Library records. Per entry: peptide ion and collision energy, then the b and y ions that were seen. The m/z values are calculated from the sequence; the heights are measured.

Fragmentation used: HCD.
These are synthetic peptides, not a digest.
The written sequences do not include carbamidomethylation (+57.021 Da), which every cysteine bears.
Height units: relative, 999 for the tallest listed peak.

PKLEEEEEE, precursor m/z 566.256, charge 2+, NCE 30
148.060 999 = y1; 855.409 648 = b7; 984.452 468 = b8; 726.367 330 = b6; 492.730 276 = b8^2+
226.155 255 = b2; 428.208 223 = b7^2+; 277.103 202 = y2; 597.324 202 = b5; 468.282 181 = b4
339.239 106 = b3; 363.687 64 = b6^2+; 1034.452 53 = y8; 406.146 42 = y3; 299.166 21 = b5^2+
535.188 21 = y4; 664.231 21 = y5; 906.357 21 = y7

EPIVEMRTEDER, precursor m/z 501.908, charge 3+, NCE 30
582.769 999 = y9^2+; 533.235 869 = y8^2+; 304.162 769 = y2; 639.311 559 = y10^2+; 468.714 430 = y7^2+
175.119 90 = y1; 403.194 40 = y6^2+; 419.188 30 = y3; 649.279 30 = y5; 210.098 20 = y3^2+
687.838 20 = y11^2+; 227.103 10 = b2; 548.231 10 = y4

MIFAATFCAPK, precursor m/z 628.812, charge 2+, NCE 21
1012.492 999 = y9; 245.132 599 = b2; 794.387 440 = y7; 865.424 380 = y8; 506.750 340 = y9^2+
723.349 270 = y6; 392.200 210 = b3; 622.302 160 = y5; 463.237 130 = b4; 244.166 80 = y2
534.274 80 = b5; 475.233 70 = y4; 315.203 60 = y3; 563.292 40 = y10^2+; 1125.576 40 = y10
147.113 30 = y1; 635.322 30 = b6

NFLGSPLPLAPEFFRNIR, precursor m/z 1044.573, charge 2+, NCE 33
175.119 999 = y1; 785.449 999 = y13^2+; 262.119 749 = b2; 680.380 749 = y11^2+; 375.203 500 = b3
1078.579 500 = y8; 1359.753 500 = y11; 914.017 250 = y16^2+

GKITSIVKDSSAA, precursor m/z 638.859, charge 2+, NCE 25
186.124 999 = b2; 978.510 809 = y10; 594.335 619 = b12^2+; 299.208 609 = b3; 677.346 490 = y7
1091.594 430 = y11; 877.463 400 = y9; 578.278 360 = y6; 400.255 310 = b4; 600.372 290 = b6
699.440 260 = b7; 790.430 200 = y8; 558.817 190 = b11^2+; 487.287 140 = b5; 161.092 120 = y2
610.348 60 = y12^2+; 1116.626 60 = b11; 248.124 50 = y3; 827.535 50 = b8; 942.562 50 = b9
1029.594 50 = b10; 335.156 40 = y4; 450.183 40 = y5; 515.301 40 = b10^2+; 471.785 20 = b9^2+
546.301 20 = y11^2+

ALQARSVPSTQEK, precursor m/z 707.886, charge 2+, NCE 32
726.426 999 = b7; 689.346 666 = y6; 1139.617 375 = b11; 147.113 333 = y1; 276.155 291 = y2
1011.558 291 = b10; 1268.659 291 = b12; 910.510 166 = b9; 505.262 125 = y4; 627.357 125 = b6
185.128 83 = b2; 313.187 83 = b3; 404.214 83 = y3; 540.325 83 = b5; 615.826 83 = y11^2+
634.833 83 = b12^2+; 1230.644 83 = y11; 592.294 42 = y5; 875.447 42 = y8; 1102.585 42 = y10

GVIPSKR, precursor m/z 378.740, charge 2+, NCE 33
487.299 999 = y4; 175.119 240 = y1; 244.153 160 = y4^2+; 600.383 140 = y5; 157.097 100 = b2
390.246 90 = y3; 300.695 20 = y5^2+; 303.214 20 = y2; 270.181 10 = b3

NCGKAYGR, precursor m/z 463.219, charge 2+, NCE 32
651.357 999 = y6; 466.241 889 = y4; 406.198 809 = y7^2+; 175.119 340 = y1; 275.081 320 = b2
395.204 280 = y3; 594.336 200 = y5; 326.182 150 = y6^2+; 811.388 130 = y7; 232.140 110 = y2
332.102 80 = b3; 531.234 40 = b5; 297.672 30 = y5^2+

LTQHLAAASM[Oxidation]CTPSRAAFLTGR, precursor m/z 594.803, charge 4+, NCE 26
668.843 999 = y12^2+; 538.304 839 = y10^2+; 588.828 470 = y11^2+; 785.877 410 = y14^2+; 742.361 300 = y13^2+
806.452 220 = b8; 735.415 210 = y7; 593.341 190 = y5; 524.254 160 = y14^3+; 664.378 130 = y6
333.188 100 = y3; 495.243 100 = y13^3+; 856.914 100 = y16^2+; 892.433 100 = y17^2+; 755.041 90 = y21^3+
821.395 90 = y15^2+; 403.730 70 = b8^2+; 547.933 70 = y15^3+; 715.691 70 = b20^3+; 893.484 70 = b9
446.272 60 = y4; 447.246 60 = b9^2+; 215.139 50 = b2; 359.205 50 = y10^3+; 368.211 50 = y7^2+
480.257 50 = b4; 520.763 50 = b10^2+; 297.174 40 = y5^2+; 332.692 40 = y6^2+; 1040.519 40 = b10
175.119 30 = y1; 571.612 30 = y16^3+; 721.358 30 = y20^3+; 232.140 20 = y2; 651.302 20 = b12^2+
678.672 20 = y19^3+; 734.698 20 = b21^3+; 965.967 20 = b18^2+